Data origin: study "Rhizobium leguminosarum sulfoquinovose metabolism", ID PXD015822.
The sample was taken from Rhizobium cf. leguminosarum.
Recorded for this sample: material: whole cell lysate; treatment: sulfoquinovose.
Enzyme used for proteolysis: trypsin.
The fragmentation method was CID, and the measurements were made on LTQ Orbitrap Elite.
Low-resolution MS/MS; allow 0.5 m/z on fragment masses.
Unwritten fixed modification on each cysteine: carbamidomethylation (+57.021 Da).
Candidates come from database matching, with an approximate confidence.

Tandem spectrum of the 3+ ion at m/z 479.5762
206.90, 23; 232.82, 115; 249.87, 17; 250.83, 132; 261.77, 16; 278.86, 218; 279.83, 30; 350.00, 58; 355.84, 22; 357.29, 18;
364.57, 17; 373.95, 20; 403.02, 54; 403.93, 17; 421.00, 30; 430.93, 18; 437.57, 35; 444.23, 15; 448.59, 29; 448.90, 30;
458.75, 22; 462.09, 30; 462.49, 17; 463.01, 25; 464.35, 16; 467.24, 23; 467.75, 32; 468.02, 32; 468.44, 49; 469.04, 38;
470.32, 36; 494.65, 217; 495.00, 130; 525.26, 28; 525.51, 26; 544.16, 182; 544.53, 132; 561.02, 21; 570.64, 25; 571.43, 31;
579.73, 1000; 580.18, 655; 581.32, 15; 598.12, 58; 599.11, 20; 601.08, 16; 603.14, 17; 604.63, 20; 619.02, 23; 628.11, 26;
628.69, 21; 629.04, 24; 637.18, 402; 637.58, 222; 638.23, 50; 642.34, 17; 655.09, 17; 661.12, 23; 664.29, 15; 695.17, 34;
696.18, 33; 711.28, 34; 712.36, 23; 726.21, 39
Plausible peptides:
- YDAVNYISHGIGK, probability 99%
PTMs: none
Molecular formula: C65H97N17O20
Calculated monoisotopic mass: 1435.7096 Da
Precursor mass error: -2.0 ppm
Bonds covered: 6 of 12
Labelled peaks:
206.90, 23 none; 232.82, 115 none; 249.87, 17 none; 250.83, 132 none; 261.77, 16 none; 278.86, 218 b2; 279.83, 30 none; 350.00, 58 b3; 355.84, 22 none; 357.29, 18 none;
364.57, 17 none; 373.95, 20 none; 403.02, 54 none; 403.93, 17 none; 421.00, 30 none; 430.93, 18 none; 437.57, 35 none; 444.23, 15 none; 448.59, 29 none; 448.90, 30 none;
458.75, 22 none; 462.09, 30 none; 462.49, 17 none; 463.01, 25 none; 464.35, 16 none; 467.24, 23 none; 467.75, 32 none; 468.02, 32 none; 468.44, 49 none; 469.04, 38 none;
470.32, 36 none; 494.65, 217 y9(2+); 495.00, 130 none; 525.26, 28 none; 525.51, 26 none; 544.16, 182 y10(2+); 544.53, 132 none; 561.02, 21 none; 570.64, 25 none; 571.43, 31 none;
579.73, 1000 y11(2+); 580.18, 655 none; 581.32, 15 none; 598.12, 58 y6; 599.11, 20 y6 M+1; 601.08, 16 none; 603.14, 17 none; 604.63, 20 none; 619.02, 23 none; 628.11, 26 none;
628.69, 21 none; 629.04, 24 none; 637.18, 402 y12(2+); 637.58, 222 none; 638.23, 50 none; 642.34, 17 none; 655.09, 17 none; 661.12, 23 none; 664.29, 15 none; 695.17, 34 none;
696.18, 33 none; 711.28, 34 y7; 712.36, 23 none; 726.21, 39 b6